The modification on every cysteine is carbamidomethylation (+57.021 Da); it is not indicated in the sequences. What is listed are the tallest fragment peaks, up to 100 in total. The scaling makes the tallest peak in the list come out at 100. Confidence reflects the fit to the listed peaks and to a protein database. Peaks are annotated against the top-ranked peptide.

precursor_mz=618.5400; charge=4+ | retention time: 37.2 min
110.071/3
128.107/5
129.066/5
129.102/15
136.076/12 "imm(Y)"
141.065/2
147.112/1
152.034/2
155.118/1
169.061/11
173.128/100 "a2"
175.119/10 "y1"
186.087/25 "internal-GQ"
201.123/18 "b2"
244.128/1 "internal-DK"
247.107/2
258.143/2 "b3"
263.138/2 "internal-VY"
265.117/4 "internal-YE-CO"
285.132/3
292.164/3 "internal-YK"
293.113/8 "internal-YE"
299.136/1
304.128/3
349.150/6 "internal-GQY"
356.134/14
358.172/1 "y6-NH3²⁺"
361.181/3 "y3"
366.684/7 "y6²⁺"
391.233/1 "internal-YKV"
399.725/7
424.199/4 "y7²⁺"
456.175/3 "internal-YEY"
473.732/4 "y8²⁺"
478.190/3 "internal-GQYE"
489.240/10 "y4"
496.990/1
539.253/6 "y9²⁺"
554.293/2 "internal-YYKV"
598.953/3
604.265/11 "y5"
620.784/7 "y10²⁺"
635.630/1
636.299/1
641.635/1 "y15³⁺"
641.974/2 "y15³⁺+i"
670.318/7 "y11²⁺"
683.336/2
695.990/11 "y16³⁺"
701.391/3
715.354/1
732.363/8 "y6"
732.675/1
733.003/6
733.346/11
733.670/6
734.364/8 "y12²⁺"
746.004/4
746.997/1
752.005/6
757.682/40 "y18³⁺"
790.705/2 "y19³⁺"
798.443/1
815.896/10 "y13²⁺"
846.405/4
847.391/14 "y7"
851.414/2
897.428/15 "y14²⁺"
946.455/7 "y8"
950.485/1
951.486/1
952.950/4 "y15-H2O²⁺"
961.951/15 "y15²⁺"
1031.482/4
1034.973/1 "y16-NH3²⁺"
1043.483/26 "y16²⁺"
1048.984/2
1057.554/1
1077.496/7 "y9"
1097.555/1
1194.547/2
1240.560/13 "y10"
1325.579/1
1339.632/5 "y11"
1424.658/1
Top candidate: TVGQYEYYKVYMVDKDQADR
P(correct): 90%
Also possible: none found
Modifications: none | Molecular formula: C110H163N27O36S | Monoisotopic mass: 2470.1475 Da | Matched intensity: 76% | Cleavages seen: 18 of 19 | Stretches of unproven order: A18-D19

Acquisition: The origin of the sample is Homo sapiens. Proteolysis: trypsin. Fragment ions were generated by HCD.